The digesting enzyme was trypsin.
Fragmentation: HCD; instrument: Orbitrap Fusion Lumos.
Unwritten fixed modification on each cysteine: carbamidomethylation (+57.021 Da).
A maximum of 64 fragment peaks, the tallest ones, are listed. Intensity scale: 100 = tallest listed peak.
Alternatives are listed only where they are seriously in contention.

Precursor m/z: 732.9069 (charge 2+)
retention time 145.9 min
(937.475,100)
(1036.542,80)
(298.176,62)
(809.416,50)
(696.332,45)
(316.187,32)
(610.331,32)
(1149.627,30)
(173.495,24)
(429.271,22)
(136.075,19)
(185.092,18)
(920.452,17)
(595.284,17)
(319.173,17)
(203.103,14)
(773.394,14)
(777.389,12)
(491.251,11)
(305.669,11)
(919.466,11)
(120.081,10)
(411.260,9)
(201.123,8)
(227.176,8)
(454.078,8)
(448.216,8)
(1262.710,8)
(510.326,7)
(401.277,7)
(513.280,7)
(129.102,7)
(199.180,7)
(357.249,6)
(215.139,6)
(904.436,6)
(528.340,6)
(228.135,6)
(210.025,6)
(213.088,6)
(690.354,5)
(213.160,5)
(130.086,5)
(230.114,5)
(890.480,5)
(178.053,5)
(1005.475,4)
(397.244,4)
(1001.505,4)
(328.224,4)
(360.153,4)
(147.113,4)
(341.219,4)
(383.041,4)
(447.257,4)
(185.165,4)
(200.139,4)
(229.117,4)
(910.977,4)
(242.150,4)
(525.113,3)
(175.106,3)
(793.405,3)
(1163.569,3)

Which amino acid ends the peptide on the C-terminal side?
It is arginine (R).

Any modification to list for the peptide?
Nope.

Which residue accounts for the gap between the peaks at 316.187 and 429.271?
Here the gap is 113.084, a match for leucine or isoleucine (L/I) with its residue mass of 113.084.

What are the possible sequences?
TTLLVQLTFEGSR
Posterior probability: 99%
Competing matches: nothing close

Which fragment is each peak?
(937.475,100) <y8>
(1036.542,80) <y9>
(298.176,62) <b3-18>
(809.416,50) <y7>
(696.332,45) <y6>
(316.187,32) <b3>
(610.331,32) <unassigned>
(1149.627,30) <y10>
(173.495,24) <unassigned>
(429.271,22) <b4>
(136.075,19) <unassigned>
(185.092,18) <b2-18>
(920.452,17) <y8-17>
(595.284,17) <y5>
(319.173,17) <y3>
(203.103,14) <b2>
(773.394,14) <unassigned>
(777.389,12) <unassigned>
(491.251,11) <internal-LTFE>
(305.669,11) <unassigned>
(919.466,11) <y8-18>
(120.081,10) <imm. F>
(411.260,9) <b4-18>
(201.123,8) <unassigned>
(227.176,8) <internal-LL>
(454.078,8) <unassigned>
(448.216,8) <y4>
(1262.710,8) <y11>
(510.326,7) <b5-18>
(401.277,7) <a4>
(513.280,7) <unassigned>
(129.102,7) <unassigned>
(199.180,7) <internal-LL-28>
(357.249,6) <unassigned>
(215.139,6) <internal-TL>
(904.436,6) <unassigned>
(528.340,6) <b5>
(228.135,6) <internal-VQ>
(210.025,6) <unassigned>
(213.088,6) <unassigned>
(690.354,5) <unassigned>
(213.160,5) <internal-LV>
(130.086,5) <unassigned>
(230.114,5) <unassigned>
(890.480,5) <unassigned>
(178.053,5) <unassigned>
(1005.475,4) <unassigned>
(397.244,4) <unassigned>
(1001.505,4) <unassigned>
(328.224,4) <internal-TLL>
(360.153,4) <unassigned>
(147.113,4) <unassigned>
(341.219,4) <internal-LVQ>
(383.041,4) <unassigned>
(447.257,4) <unassigned>
(185.165,4) <internal-LV-28>
(200.139,4) <internal-VQ-28>
(229.117,4) <unassigned>
(910.977,4) <unassigned>
(242.150,4) <internal-QL>
(525.113,3) <unassigned>
(175.106,3) <a2>
(793.405,3) <unassigned>
(1163.569,3) <unassigned>

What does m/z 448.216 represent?
m/z 448.216 is labelled y4, which refers to the last 4 residues (EGSR), charge 1+.

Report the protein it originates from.
Nitric oxide synthase, inducible (Nos2, P29477), residues 745 to 757.

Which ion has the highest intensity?
The peak at m/z 937.475 is the ion y8, which here means the last 8 residues (QLTFEGSR), charge 1+.

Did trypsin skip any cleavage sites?
No.